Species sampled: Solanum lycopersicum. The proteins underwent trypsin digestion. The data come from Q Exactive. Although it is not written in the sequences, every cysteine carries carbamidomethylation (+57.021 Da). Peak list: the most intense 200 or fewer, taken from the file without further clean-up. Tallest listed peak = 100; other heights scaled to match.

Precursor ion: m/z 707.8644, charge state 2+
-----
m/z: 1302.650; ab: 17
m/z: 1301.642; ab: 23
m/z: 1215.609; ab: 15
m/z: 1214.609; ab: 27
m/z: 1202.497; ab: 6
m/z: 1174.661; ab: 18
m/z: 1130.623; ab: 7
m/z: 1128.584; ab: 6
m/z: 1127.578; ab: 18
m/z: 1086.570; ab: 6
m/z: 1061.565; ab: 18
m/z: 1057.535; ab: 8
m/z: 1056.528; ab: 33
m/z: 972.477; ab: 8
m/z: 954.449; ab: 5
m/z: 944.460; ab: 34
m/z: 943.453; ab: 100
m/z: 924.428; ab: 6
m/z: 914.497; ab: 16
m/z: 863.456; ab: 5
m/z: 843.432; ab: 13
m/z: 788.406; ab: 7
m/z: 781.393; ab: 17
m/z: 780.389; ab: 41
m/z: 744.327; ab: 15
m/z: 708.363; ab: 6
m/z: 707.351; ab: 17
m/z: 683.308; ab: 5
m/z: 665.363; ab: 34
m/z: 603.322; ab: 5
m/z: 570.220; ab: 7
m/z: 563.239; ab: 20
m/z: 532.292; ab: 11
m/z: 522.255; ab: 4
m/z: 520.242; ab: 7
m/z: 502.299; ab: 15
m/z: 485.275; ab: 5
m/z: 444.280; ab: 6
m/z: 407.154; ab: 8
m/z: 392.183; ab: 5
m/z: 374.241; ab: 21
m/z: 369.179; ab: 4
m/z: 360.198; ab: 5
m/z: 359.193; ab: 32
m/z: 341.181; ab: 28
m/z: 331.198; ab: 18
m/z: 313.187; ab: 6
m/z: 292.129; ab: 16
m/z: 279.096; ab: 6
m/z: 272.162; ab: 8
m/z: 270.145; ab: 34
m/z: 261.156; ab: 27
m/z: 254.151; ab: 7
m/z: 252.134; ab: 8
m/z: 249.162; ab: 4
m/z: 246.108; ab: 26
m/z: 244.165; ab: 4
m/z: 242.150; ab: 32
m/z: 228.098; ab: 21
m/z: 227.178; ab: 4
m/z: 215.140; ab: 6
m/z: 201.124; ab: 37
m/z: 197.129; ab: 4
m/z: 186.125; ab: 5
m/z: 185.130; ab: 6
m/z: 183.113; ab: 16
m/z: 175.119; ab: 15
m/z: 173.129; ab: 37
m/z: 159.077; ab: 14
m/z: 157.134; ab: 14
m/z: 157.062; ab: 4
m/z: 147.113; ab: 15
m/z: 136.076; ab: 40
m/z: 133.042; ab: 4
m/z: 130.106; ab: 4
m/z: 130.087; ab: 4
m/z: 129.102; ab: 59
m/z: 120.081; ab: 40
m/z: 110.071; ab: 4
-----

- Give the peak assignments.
  147.113 (y1 +K); 261.156 (y2 +N); 374.241 (y3 +L); 502.299 (y4 +Q); 665.363 (y5 +Y); 780.389 (y6 +D); 943.453 (y7 +Y); 1056.528 (y8 +L); 1127.578 (y9 +A); 1214.609 (y10 +S); 1301.642 (y11 +S); 201.124 (b2 +IS); 359.193 (b4 +SA); 129.102 (y1-H2O); 130.087 (y1-NH3); 485.275 (y4-NH3); 183.113 (b2-H2O); 270.145 (b3-H2O); 341.181 (b4-H2O); 173.129 (a2); 331.198 (a4); 157.134 (AL-CO internal); 159.077 (SA internal); 185.130 (AL internal); 228.098 (SSA-H2O internal); 242.150 (QL internal); 246.108 (SSA internal); 254.151 (SAL-H2O internal); 272.162 (SAL internal); 279.096 (YD internal); 292.129 (YQ internal); 392.183 (LYD internal); 407.154 (DYQ internal); 520.242 (DYQL internal); 570.220 (YDYQ internal); 136.076 (immonium Y); 130.106 (y1-H2O M+1); 360.198 (b4 M+1); 781.393 (y6 M+1); 944.460 (y7 M+1); 1057.535 (y8 M+1); 1128.584 (y9 M+1); 1215.609 (y10 M+1); 1302.650 (y11 M+1)

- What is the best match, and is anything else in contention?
  ISSALYDYQLNK
ID confidence: 0.99

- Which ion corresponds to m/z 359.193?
  The identity of the m/z 359.193 peak is b4: the first 4 residues (ISSA), charge 1+.

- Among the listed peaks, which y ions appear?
  y1, y2, y3, y4, y5, y6, y7, y8, y9, y10 and y11.

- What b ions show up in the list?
  b2 and b4.